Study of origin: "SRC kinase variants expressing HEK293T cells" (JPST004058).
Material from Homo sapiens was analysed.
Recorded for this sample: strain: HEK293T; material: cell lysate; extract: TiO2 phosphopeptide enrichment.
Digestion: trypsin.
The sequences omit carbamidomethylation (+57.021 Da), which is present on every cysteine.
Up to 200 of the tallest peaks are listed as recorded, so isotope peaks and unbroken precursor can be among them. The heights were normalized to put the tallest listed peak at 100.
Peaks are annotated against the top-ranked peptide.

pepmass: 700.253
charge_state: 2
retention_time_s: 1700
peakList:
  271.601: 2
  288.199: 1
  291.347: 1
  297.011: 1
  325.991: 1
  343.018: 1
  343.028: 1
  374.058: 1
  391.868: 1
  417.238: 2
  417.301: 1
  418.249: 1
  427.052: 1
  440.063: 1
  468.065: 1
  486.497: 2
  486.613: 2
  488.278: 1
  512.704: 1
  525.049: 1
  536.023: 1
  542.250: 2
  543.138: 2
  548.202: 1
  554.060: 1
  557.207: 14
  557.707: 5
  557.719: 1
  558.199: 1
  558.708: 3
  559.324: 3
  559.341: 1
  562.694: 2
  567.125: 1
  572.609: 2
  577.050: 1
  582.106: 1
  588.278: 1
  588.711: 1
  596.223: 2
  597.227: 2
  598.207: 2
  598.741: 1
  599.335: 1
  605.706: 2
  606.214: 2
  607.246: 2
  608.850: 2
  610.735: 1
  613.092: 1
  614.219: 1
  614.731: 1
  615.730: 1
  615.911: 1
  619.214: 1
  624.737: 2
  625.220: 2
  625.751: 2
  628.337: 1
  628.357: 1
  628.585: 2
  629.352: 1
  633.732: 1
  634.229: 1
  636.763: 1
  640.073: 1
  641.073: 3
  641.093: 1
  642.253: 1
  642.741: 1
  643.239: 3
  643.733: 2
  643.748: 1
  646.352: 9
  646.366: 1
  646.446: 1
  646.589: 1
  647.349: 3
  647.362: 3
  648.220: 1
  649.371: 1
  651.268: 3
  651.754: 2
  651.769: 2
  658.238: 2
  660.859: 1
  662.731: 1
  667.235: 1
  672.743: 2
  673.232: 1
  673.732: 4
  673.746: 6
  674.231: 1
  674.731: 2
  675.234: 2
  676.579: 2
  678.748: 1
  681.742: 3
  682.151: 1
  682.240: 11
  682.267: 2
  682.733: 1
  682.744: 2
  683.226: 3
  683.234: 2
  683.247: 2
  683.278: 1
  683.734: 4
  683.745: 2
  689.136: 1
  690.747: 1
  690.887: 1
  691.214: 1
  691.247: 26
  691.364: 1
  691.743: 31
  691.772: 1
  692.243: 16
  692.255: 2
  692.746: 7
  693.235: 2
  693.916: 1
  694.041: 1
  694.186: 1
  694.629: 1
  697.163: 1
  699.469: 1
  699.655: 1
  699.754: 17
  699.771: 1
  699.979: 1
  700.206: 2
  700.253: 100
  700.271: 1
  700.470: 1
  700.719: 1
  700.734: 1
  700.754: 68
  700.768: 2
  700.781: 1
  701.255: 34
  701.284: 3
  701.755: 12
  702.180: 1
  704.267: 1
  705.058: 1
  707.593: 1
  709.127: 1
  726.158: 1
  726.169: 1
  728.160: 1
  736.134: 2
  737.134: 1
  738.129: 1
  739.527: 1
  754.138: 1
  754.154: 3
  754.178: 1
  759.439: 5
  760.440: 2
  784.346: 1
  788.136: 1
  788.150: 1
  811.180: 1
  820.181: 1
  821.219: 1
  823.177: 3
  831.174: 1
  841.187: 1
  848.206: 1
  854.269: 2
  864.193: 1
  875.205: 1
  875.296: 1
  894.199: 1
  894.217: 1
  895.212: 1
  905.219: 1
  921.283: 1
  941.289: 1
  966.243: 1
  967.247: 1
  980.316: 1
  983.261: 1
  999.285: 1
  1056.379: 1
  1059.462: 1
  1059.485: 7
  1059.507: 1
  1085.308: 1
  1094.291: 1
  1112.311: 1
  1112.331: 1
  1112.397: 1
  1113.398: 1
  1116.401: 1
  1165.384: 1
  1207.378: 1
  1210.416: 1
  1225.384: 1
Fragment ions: 288.199 -> y2 +LR, 559.324 -> y5 +SSP, 1112.397 -> y8 +Y[+79.9663]T[+79.9663]E, 841.187 -> b5, 1112.311 -> b8 +SSP, 1225.384 -> b9 +L, 548.202 -> y8-NH3²⁺, 823.177 -> b5-H2O, 1094.291 -> b8-H2O, 1207.378 -> b9-H2O, 651.268 -> parent-H3PO4²⁺, 691.247 -> parent-H2O²⁺, 691.743 -> parent-NH3²⁺, 700.253 -> parent²⁺, 651.769 -> parent-H3PO4²⁺ M+1, 692.243 -> parent-NH3²⁺ M+1, 692.746 -> parent-NH3²⁺ M+2, 1113.398 -> y8 M+1
Matches:
* [+42.0106]-MNY[+79.9663]T[+79.9663]ESSPLR: low, 55%
* [+42.0106]-MNYT[+79.9663]ESS[+79.9663]PLR: very low, 10%
* [+42.0106]-MNYTES[+79.9663]S[+79.9663]PLR: very low, 10%